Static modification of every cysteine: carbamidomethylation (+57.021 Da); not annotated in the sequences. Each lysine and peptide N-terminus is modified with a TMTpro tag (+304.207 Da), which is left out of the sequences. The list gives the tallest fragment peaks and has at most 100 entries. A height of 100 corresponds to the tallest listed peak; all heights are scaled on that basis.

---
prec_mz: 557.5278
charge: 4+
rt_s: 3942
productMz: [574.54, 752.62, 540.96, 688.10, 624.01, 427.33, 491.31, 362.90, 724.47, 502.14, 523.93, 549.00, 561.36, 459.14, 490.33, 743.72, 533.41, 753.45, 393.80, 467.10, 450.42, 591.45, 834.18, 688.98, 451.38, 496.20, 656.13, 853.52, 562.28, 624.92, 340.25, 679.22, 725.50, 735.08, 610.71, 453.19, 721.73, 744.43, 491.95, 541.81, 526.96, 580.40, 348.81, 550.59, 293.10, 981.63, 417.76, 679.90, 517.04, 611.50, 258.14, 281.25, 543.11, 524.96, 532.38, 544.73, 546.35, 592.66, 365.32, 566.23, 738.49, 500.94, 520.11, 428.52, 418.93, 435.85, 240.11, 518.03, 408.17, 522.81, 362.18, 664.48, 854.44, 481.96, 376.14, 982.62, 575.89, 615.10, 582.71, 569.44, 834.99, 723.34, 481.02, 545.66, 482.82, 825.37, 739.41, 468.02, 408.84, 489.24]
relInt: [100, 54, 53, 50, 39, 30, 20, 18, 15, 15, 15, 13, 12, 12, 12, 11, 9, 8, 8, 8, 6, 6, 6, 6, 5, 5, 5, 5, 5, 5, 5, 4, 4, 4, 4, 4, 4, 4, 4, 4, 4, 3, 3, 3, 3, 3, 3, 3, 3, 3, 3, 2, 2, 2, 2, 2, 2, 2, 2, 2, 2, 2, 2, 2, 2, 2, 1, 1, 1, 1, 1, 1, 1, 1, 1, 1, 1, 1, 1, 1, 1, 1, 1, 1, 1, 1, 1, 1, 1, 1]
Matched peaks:
m/z 362.90: b4^2+ or y3
m/z 427.33: b5^2+
m/z 450.42: y8^2+
m/z 459.14: y12^3+
m/z 490.33: b2
m/z 491.31: b6^2+
m/z 502.14: y13^3+
m/z 523.93: y9^2+
m/z 533.41: a3
m/z 540.96: b7^2+
m/z 561.36: b3
m/z 562.28: b3 isotope
m/z 574.54: y10^2+
m/z 591.45: b8^2+
m/z 624.01: y11^2+
m/z 688.10: y12^2+
m/z 724.47: b4
m/z 725.50: b4 isotope
m/z 743.72: y13-H2O^2+ or y13-NH3^2+
m/z 752.62: y13^2+
m/z 853.52: b5
m/z 854.44: b5 isotope
m/z 981.63: b6
m/z 982.62: b6 isotope
Hits:
1) ANAYEQVTFLGNHDMGR (0.99)
Molecular formula: C90[13C]7H148N26[15N]2O30S; Monoisotopic mass: 2226.0812 Da; Share of listed intensity explained: 72%; Bond coverage: 8 of 16; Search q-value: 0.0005; Precursor neutral mass: 2226.082 Da

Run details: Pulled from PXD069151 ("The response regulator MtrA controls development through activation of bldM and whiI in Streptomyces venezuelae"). organism=Streptomyces venezuelae. Sample conditions: strain: NRRL B-65442; material: mycelium from agar colonies; time: 5 days; mixed channels: wild type and mtrA deletion, each on MYM agar and R2YE agar; genome: NZ_CP018074.1. The peptides result from digestion with trypsin. Mass spectrometer: Orbitrap Eclipse. Fragmentation method: CID. Fragments were measured at unit resolution, so match them within 0.5 m/z.